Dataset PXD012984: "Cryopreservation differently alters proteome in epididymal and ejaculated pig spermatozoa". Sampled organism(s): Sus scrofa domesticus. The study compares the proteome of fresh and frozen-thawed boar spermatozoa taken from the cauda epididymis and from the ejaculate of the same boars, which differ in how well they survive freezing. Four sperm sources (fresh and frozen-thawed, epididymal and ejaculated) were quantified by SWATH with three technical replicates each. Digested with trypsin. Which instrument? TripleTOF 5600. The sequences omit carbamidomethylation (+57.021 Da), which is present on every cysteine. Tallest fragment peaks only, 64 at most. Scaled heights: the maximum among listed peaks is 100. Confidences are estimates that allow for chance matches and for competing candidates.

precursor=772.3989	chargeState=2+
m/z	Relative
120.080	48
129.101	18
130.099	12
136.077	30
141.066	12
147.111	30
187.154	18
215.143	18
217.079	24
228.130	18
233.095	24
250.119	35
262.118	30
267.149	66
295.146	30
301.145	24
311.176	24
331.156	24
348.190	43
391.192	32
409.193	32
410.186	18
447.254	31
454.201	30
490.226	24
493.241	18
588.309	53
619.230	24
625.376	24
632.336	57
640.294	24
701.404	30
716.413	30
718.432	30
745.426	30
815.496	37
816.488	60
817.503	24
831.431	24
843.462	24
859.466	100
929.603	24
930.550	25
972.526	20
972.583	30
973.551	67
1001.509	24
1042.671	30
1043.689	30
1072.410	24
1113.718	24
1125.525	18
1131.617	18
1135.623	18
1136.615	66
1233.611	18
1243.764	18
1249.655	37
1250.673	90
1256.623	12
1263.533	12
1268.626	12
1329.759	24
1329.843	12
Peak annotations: y1 = 147.111 | y3 = 348.190 | y4 = 447.254 | y6 = 632.336 | y7 = 745.426 | y8 = 859.466 | y10 = 1135.623 | y11 = 1249.655 | b2 = 295.146 | b3 = 409.193 | y1-H2O = 129.101 | y3-NH3 = 331.156 | a2 = 267.149 | imm. F = 120.080 | imm. Y = 136.077
Possible sequences:
1) FFNYINLNAVSNK - confident
Chemical formula: C72H106N18O20; Precursor error: +0.1 ppm; Explained intensity: 31%; Backbone bonds with an ion: 8 of 12; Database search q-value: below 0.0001; Protein match: Calicin (CCIN, F1ST87); Protein positions: 219-231; Measured neutral mass: 1542.783 Da; Order taken from the database: Y4-I5, N8-A9, S11-N12